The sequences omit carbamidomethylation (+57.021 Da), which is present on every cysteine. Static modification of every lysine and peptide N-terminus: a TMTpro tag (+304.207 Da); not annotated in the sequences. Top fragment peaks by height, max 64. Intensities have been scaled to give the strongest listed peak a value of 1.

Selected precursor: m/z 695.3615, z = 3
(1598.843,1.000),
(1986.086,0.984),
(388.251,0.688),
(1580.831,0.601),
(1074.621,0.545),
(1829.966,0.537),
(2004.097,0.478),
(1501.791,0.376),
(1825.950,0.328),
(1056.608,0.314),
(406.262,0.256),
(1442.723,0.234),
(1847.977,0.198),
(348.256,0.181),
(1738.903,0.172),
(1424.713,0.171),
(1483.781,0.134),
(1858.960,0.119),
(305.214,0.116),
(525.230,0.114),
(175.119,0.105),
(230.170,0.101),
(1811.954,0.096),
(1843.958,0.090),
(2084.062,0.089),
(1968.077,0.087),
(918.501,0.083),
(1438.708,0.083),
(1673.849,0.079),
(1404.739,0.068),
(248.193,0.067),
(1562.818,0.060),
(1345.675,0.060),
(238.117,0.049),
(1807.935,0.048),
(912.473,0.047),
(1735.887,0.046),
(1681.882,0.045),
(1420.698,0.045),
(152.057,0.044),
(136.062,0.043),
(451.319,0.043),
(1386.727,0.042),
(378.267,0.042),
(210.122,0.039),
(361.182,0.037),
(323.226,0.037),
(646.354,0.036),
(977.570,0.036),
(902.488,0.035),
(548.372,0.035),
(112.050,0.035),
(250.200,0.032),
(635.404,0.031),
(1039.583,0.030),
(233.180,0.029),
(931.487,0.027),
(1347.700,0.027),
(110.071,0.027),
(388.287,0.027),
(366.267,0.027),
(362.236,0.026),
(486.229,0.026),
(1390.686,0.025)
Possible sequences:
#1 T(ph)PPGSGEPPKSGER	60%
#2 TPPGS(ph)GEPPKSGER	40%
Too few site-determining ions to place the modification firmly.
Assignments, taking the likeliest candidate: y1 +R 175.119; y3 +GE 361.182; y6 +PKS 977.570; y7 +P 1074.621; y11 1404.739; y12 +P 1501.791; y13 +P 1598.843; b1 +T(ph) 486.229; y7-H2O 1056.608; y11-H2O 1386.727; y12-H2O 1483.781; y13-H2O 1580.831; b7-H3PO4 912.473; prec 2084.062; internal PPGSGE 525.230; intact tag 305.214

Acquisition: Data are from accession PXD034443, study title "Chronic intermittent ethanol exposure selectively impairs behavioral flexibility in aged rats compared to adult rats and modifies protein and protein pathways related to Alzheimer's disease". Derived from Rattus norvegicus. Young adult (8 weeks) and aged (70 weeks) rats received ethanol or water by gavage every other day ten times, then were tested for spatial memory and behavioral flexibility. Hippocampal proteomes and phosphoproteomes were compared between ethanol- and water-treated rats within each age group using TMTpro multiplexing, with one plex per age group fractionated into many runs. Experimental condition: material: hippocampus; time: aged (70 weeks old at start); extract: phosphopeptide enrichment; tmt mix: ethanol gavage and water gavage rats; fraction: 5. Enzyme: trypsin. The spectra were recorded on Q Exactive HF.